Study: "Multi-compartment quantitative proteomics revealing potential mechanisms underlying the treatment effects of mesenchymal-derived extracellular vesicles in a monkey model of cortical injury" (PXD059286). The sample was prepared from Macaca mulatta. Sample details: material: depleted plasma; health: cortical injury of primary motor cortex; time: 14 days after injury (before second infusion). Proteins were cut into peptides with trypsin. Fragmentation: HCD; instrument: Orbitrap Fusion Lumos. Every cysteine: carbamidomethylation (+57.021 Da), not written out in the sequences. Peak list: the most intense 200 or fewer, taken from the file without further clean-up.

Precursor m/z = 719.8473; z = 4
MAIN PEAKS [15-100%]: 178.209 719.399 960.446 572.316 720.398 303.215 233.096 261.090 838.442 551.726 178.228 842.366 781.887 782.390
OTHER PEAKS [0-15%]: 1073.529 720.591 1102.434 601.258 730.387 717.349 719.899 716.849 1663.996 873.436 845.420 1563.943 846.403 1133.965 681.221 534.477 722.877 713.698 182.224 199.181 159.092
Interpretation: MEPKDEDQEVLLQTFLDDASPGDKR
Conf.: 99%
Other candidates: none in contention
PTMs: none; Calculated mass: 2875.3546 Da; Precursor error: +1.9 ppm; Bonds covered: 12 of 24; Measured neutral mass: 2875.360 Da
Assignments: y9+ at 960.45 | y5+ at 572.32 | y2+ at 303.22 | a2+ at 233.10 | b2+ at 261.09 | y15++ at 838.44 | b9++ at 551.73 | y14++ at 781.89 | y14++ isotope at 782.39 | y10+ at 1073.53 | b9+ at 1102.43 | b5+ at 601.26 | y7+ at 730.39 | y13-NH3++ isotope at 717.35 | y13-NH3++ at 716.85 | y8+ at 845.42 | y4+++ at 159.09